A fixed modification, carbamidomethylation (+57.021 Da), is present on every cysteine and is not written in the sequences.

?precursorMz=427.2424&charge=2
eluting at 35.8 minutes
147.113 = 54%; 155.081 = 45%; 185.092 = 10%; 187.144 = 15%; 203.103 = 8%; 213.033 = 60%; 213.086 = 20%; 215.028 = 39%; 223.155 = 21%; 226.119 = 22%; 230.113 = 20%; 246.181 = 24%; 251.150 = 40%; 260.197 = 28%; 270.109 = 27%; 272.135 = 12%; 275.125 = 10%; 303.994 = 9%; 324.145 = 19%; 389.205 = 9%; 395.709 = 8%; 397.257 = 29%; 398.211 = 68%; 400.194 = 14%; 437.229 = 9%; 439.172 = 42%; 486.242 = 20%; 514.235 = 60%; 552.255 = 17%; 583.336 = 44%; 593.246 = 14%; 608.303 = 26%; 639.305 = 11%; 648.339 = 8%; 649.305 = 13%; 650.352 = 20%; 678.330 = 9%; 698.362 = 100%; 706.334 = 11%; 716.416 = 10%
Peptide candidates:
1. HLDIEVK	highly likely, 95%
Molecular formula: C38H64N10O12; Monoisotopic mass: 852.4705 Da; Intensity explained: 17%; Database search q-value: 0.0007; Source protein: Coiled-coil-helix-coiled-coil-helix domain containing 3 (CHCHD3, A0AAA9S6M2); Residues: 122-128; Observed mass: 852.470 Da
Annotated peaks: 147.113 y1; 251.150 b2; 608.303 b5; 246.181 y2; 223.155 a2; 716.416 y6

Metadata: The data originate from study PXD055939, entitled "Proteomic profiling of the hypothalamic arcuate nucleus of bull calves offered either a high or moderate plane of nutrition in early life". The sample was obtained from Bos taurus. Sample conditions: material: hypothalamic arcuate nucleus. Proteolysis was carried out with trypsin. Data were collected with HCD fragmentation on Q Exactive HF.